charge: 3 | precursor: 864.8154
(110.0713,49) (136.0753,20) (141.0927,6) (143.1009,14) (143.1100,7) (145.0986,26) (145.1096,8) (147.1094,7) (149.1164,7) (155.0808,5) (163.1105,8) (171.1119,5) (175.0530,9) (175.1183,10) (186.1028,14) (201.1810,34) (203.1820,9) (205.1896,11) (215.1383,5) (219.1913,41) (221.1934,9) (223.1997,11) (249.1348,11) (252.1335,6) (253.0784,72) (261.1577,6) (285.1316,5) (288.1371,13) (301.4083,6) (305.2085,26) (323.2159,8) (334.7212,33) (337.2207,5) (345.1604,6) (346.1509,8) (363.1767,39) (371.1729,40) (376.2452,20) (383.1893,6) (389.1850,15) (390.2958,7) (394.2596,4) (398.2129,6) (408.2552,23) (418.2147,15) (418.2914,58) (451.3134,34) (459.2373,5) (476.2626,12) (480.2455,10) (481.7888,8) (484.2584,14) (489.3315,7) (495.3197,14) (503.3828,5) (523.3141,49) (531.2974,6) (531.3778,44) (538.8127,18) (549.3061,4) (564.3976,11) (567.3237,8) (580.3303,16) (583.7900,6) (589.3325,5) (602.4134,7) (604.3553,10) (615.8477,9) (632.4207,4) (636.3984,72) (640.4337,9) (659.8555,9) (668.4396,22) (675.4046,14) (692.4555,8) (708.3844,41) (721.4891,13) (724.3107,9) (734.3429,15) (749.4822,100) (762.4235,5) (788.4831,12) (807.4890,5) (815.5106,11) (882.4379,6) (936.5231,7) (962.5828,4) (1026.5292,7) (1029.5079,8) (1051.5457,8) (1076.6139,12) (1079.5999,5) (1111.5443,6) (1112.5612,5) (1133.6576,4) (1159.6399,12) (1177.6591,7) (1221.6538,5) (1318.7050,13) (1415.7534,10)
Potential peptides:
- [iTRAQ8plex]-ILHFFNTPPGLDEDQLK[iTRAQ8plex] (0.99)
Elemental formula: C106[13C]14H186N28[15N]2O33; Error: +1.3 ppm; Matched intensity: 36%; Organism: Penaeus vannamei; Measured neutral mass: 2591.424 Da
Annotated peaks:
451.31  y1 +K[iTRAQ8plex]
564.40  y2 +L
692.46  y3 +Q
807.49  y4 +D
936.52  y5 +E
1051.55  y6 +D
1221.65  y8 +GL
1318.71  y9 +P
659.86  y9++
1415.75  y10 +P
708.38  y10++
418.29  b1 +[iTRAQ8plex]-I
531.38  b2 +L
668.44  b3 +H
334.72  b3++
815.51  b4 +F
408.26  b4++
481.79  b5++ +F
1076.61  b6 +N
538.81  b6++
1177.66  b7 +T
589.33  b7++
1159.64  b7-H2O
580.33  b7-H2O++
762.42  b11-H2O++
390.30  a1
503.38  a2
640.43  a3
252.13  internal-PPG
383.19  internal-PGLD
398.21  internal-LHF
480.25  internal-PPGLD
110.07  imm H
305.21  intact tag

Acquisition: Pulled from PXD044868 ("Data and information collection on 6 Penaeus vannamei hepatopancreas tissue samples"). The sample under study is from Penaeus vannamei. Sample details: material: hepatopancreas; treatment: white spot syndrome virus infection; time: 12 h post infection. Protease: trypsin. The instrument in this experiment was Q Exactive HF.